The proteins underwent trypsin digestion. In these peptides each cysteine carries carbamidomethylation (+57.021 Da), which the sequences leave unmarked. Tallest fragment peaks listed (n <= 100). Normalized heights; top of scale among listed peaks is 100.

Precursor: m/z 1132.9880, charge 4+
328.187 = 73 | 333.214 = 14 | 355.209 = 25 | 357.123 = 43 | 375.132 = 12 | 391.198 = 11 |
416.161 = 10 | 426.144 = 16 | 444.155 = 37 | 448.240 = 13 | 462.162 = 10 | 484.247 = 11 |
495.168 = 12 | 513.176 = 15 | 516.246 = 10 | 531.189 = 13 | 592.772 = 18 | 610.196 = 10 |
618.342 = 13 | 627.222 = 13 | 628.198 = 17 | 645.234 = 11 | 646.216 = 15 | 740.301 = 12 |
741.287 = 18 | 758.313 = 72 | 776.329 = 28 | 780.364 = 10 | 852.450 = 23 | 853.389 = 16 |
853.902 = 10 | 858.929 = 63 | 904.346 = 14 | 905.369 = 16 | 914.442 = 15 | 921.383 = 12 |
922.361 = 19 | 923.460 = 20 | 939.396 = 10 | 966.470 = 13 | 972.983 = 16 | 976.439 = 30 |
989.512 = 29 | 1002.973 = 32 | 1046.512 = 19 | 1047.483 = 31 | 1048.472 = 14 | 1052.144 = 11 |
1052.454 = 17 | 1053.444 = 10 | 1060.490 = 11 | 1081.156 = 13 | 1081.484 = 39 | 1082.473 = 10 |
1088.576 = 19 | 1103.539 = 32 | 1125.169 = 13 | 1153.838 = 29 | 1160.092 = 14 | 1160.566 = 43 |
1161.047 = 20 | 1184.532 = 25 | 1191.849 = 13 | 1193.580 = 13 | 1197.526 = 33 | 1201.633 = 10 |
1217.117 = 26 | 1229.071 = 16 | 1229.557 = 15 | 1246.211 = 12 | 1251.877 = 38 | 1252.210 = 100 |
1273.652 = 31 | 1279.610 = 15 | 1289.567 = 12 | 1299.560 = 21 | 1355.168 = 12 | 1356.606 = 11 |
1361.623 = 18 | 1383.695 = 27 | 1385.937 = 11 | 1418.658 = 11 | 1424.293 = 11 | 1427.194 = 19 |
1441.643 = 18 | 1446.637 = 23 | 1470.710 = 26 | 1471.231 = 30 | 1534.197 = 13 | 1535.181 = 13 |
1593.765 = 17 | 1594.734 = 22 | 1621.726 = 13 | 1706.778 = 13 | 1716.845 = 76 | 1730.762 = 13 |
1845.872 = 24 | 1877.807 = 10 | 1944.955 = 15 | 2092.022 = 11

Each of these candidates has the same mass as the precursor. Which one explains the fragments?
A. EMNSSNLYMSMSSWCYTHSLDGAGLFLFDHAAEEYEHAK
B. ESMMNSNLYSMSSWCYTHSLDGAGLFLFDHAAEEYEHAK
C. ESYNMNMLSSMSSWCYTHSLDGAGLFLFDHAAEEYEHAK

A. Matched b and y fragment ions: 29 for A, 22 for B and 22 for C.

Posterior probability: 0.99
Ion assignments:
y3: 355.209
b3-H2O: 357.123
b3: 375.132
int(NLY): 391.198
b4-H2O: 444.155
b4: 462.162
y4: 484.247
b5-H2O: 531.189
y10^2+: 592.772
b6-H2O: 645.234
b6-NH3: 646.216
b7-H2O: 758.313
b7: 776.329
y13^2+: 780.364
y23^3+: 853.389
y14^2+: 853.902
b8-H2O: 921.383
b8-NH3: 922.361
b8: 939.396
y8: 976.439
y18^2+: 1002.973
y9: 1047.483
y27^3+: 1052.144
y19^2+: 1060.490
y28^3+: 1081.156
y28^3+ iso1: 1081.484
y30^3+: 1153.838
y21^2+: 1160.566
y10: 1184.532
y31^3+: 1197.526
y22^2+: 1229.071
b33^3+: 1251.877
b33^3+ iso1: 1252.210
y23^2+: 1279.610
y33^3+: 1289.567
y11: 1299.560
y35^3+: 1356.606
y12: 1446.637
y26^2+: 1534.197
y14: 1706.778